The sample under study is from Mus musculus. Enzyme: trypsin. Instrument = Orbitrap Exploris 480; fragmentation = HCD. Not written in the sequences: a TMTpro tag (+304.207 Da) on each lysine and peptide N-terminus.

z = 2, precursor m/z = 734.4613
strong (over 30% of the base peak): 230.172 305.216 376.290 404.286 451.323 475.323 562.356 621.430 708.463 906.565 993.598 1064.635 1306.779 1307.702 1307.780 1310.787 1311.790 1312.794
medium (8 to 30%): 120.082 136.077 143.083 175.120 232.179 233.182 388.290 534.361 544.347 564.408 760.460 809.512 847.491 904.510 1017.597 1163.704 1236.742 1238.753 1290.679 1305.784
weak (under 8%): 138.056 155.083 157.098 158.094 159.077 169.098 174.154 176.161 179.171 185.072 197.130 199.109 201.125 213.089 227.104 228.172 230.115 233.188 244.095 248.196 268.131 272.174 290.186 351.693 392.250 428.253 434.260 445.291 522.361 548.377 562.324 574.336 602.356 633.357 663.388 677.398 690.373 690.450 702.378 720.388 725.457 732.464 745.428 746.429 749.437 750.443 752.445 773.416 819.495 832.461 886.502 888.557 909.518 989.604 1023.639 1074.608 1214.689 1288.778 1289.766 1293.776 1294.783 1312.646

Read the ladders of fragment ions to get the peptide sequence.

Neutral precursor mass: 1466.908 Da, from m/z 734.4613 at charge 2+.

y series, read from the C-terminus, beginning at water plus a proton (19.018):
y1 451.323: +432.305 = K(+304.21)
y2 564.408: +113.085 = L/I
y3 621.430: +57.022 = G
y4 708.463: +87.033 = S
y5 809.512: +101.049 = T
y6 906.565: +97.053 = P
y7 993.598: +87.033 = S
y8 1064.635: +71.037 = A
From the final y ion to the whole peptide (MH+): 403.28 = V with the terminal +304.21

Take a proton (1.007) as the start and read the b series from the N-terminus:
b1 404.286: +403.279 = V with the terminal +304.21
b2 475.323: +71.037 = A
b3 562.356: +87.033 = S
b5 760.460: +198.104 = a gap that fits P + T (order open)
b6 847.491: +87.031 = S
b7 904.510: +57.019 = G
b8 1017.597: +113.087 = L/I
Step from the last b ion to MH+ less water: 432.31 = K(+304.21)

Answer: the peptide is VASPTSGLK, with calculated mass 1466.895 Da. Note that the steps do not separate L from I.

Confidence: very high
Peak labels: 159.077 -> int. AS | 199.109 -> int. PT | 305.216 -> whole tag | 376.290 -> a1 | 404.286 -> b1 | 451.323 -> y1 | 475.323 -> b2 | 534.361 -> a3 | 544.347 -> b3-18 | 562.356 -> b3 | 564.408 -> y2 | 621.430 -> y3 | 690.450 -> y4-18 | 708.463 -> y4 | 725.457 -> p-18^2 | 732.464 -> a5 | 760.460 -> b5 | 809.512 -> y5 | 819.495 -> a6 | 847.491 -> b6 | 886.502 -> b7-18 | 888.557 -> y6-18 | 904.510 -> b7 | 906.565 -> y6 | 989.604 -> a8 | 993.598 -> y7 | 1017.597 -> b8 | 1064.635 -> y8